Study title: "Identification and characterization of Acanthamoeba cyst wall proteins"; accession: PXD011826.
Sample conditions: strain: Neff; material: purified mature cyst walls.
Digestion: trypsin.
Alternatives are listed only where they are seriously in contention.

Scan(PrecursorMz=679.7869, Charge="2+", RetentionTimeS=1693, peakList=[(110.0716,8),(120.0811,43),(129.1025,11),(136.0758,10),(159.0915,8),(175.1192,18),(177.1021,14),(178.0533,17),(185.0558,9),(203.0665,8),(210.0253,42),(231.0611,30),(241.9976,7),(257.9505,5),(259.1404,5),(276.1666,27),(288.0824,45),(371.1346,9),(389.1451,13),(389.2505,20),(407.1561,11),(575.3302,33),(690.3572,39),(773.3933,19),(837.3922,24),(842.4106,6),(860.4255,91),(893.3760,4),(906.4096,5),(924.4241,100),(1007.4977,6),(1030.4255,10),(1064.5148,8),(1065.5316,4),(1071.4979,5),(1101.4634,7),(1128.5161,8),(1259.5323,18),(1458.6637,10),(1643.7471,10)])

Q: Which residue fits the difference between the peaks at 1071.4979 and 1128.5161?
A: gap=57.0182; residue=glycine (G); residue mass=57.0215

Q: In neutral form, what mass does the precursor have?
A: The neutral mass is 1357.559 Da, from (m/z − 1.00728) × 2.

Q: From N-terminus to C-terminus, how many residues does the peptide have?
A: 11 amino acid residues.

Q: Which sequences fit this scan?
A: DDGFSM[Oxidation]DWITR [99%]

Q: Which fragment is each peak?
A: 924.4241: y(7), 860.4255: y(7)-CH4SO, 288.0824: b(3), 120.0811: F immonium, 690.3572: y(5), 575.3302: y(4), 231.0611: b(2), 276.1666: y(2), 837.3922: y(6), 389.2505: y(3), 773.3933: y(6)-CH4SO, 175.1192: y(1), 407.1561: int(DGFS), 203.0665: a(2), 159.0915: W immonium, 1064.5148: y(9)-CH4SO, 1128.5161: y(9), 1007.4977: y(8)-CH4SO, 1071.4979: y(8), 906.4096: y(7)-H2O, 259.1404: y(2)-NH3